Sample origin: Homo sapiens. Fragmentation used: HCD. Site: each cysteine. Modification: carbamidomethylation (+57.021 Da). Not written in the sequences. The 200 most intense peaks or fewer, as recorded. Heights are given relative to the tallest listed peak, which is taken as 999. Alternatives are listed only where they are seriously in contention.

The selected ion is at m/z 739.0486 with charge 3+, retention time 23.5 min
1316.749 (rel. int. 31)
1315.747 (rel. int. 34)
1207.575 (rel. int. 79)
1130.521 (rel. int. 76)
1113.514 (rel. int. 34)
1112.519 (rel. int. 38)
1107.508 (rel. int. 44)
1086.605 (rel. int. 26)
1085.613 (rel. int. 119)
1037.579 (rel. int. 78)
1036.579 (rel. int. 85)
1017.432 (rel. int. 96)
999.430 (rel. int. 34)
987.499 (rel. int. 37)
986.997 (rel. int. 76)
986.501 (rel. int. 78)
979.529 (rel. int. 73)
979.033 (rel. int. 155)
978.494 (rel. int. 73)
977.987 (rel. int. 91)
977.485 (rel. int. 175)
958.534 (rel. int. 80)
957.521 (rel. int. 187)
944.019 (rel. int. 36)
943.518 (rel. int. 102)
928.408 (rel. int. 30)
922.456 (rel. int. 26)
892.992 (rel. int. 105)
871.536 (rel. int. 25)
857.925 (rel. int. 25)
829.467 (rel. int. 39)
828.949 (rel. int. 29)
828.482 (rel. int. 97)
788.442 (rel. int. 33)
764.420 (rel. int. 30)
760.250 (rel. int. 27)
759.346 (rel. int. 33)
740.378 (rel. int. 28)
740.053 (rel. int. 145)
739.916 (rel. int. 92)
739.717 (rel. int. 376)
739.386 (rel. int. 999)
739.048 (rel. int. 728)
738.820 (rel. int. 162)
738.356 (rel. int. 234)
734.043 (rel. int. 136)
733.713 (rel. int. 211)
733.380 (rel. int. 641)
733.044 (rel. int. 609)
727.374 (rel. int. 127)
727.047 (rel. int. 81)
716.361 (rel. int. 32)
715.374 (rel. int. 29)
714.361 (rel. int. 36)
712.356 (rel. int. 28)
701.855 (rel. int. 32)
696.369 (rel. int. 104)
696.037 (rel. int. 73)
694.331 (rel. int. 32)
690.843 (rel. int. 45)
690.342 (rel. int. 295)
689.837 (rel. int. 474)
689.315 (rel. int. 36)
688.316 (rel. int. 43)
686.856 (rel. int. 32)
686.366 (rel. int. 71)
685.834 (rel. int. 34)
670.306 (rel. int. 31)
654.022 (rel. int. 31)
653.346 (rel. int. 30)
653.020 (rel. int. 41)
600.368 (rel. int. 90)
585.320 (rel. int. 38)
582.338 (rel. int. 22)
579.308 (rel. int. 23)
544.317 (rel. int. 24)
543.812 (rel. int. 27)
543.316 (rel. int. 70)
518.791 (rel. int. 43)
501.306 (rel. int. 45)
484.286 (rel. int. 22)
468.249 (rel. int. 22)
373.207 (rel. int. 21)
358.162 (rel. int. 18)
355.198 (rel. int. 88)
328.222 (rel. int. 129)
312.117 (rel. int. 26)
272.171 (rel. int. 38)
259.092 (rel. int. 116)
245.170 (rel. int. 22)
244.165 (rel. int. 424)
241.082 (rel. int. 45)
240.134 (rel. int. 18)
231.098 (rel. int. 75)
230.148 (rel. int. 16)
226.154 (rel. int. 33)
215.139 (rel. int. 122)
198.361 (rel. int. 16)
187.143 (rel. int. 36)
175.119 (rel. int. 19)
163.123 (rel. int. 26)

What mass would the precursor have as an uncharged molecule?
Neutral mass: 2214.124 Da; formula: (m/z − 1.00728) × 3.

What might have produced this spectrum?
EEATKEEEAIKEEVVKEPK (prob. 0.99)

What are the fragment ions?
m/z 226.154: y2-18
m/z 230.148: int(TK)
m/z 231.098: a2
m/z 241.082: b2-18
m/z 244.165: y2
m/z 245.170: y2+i
m/z 259.092: b2
m/z 312.117: b3-18
m/z 355.198: y3-18
m/z 358.162: int(EEV)
m/z 373.207: y3
m/z 484.286: y4-17
m/z 501.306: y4
m/z 543.316: y9^2
m/z 600.368: y5
m/z 653.020: y17^3
m/z 670.306: b6-18
m/z 688.316: b6
m/z 689.315: b6+i
m/z 694.331: b12^2
m/z 696.037: y18^3
m/z 696.369: y18^3+i
m/z 733.044: prec-18^3
m/z 733.380: prec-18^3+i
m/z 733.713: prec-18^3+2i
m/z 734.043: prec-18^3+3i
m/z 739.048: prec^3
m/z 739.386: prec^3+i
m/z 739.717: prec^3+2i
m/z 740.053: prec^3+3i
m/z 764.420: y13^2
m/z 828.482: y7
m/z 828.949: y14^2
m/z 857.925: b15^2
m/z 892.992: y15^2
m/z 928.408: b8-18
m/z 943.518: y16^2
m/z 944.019: y16^2+i
m/z 957.521: y8
m/z 977.485: b17-18^2
m/z 977.987: b17-18^2+i
m/z 978.494: b17-18^2+2i
m/z 979.033: y17^2
m/z 979.529: y17^2+i
m/z 986.501: b17^2
m/z 986.997: b17^2+i
m/z 987.499: b17^2+2i
m/z 999.430: b9-18
m/z 1017.432: b9
m/z 1085.613: y9
m/z 1112.519: b10-18
m/z 1113.514: b10-18+i
m/z 1130.521: b10